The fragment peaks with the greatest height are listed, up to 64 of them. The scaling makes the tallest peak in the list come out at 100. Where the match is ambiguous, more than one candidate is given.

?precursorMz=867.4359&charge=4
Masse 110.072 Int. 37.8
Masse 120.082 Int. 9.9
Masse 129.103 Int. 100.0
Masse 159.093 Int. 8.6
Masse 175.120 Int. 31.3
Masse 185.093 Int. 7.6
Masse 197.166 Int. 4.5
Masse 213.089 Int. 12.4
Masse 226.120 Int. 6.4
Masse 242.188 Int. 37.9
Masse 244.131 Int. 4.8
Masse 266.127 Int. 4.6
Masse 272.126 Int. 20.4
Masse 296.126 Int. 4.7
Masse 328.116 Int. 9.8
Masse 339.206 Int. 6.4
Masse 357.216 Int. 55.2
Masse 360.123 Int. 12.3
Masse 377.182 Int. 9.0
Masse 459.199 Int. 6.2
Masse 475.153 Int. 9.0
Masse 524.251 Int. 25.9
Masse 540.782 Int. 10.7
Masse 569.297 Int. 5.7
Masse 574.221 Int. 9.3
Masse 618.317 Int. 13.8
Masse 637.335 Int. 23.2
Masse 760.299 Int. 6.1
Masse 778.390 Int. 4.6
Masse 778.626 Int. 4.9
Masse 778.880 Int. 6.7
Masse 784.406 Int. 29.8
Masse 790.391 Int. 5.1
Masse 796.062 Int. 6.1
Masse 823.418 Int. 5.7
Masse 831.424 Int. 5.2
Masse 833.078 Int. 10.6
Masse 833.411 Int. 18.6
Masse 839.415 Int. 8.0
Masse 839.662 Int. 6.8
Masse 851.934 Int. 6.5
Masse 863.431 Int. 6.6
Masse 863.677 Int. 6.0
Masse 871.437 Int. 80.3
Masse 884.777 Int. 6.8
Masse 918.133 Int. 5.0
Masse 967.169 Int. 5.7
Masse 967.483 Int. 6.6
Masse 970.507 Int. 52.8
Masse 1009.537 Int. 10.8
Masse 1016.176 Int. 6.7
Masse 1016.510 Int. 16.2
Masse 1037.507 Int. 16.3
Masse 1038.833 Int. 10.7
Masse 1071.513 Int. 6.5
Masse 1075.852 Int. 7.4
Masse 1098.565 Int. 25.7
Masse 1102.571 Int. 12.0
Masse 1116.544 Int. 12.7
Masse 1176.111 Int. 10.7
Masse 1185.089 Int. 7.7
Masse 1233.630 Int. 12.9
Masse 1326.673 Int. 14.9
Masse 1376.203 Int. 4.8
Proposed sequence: LKDPDM[+15.9949]VWDFWSLRPESLHQVSFLFSDR [99%]
Mods: oxidation on M6 | Molecular formula: C160H232N40O45S | Theoretical neutral mass: 3465.6816 Da | Precursor mass error: +9.5 ppm | Intensity explained: 72% | Bonds covered: 19 of 27
Annotation: 110.072 -> Imm-H, 120.082 -> Imm-F, 159.093 -> Imm-W, 175.120 -> y1, 185.093 -> internal-DP-CO, 213.089 -> internal-DP, 242.188 -> b2, 244.131 -> internal-KD, 266.127 -> internal-HQ, 328.116 -> internal-DPD, 339.206 -> b3-H2O, 357.216 -> b3, 360.123 -> internal-PDM[+15.9949], 377.182 -> y3, 475.153 -> internal-DPDM[+15.9949], 524.251 -> y4, 540.782 -> y9-H2O++, 569.297 -> b5, 618.317 -> y10++, 637.335 -> y5, 760.299 -> internal-PDM[+15.9949]VWD, 784.406 -> y6, 790.391 -> b19+++, 831.424 -> y14++, 833.078 -> b20+++, 833.411 -> b20+++ M+1, 871.437 -> y7, 884.777 -> y21+++, 970.507 -> y8, 1009.537 -> y17++, 1037.507 -> y25+++, 1075.852 -> y26+++, 1098.565 -> y9, 1102.571 -> y18++, 1116.544 -> b18++, 1176.111 -> y19++, 1185.089 -> b19++, 1233.630 -> y20++, 1326.673 -> y21++, 1376.203 -> y22++

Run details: Sample source (organism): Homo sapiens. Tandem mass spectra were obtained by HCD.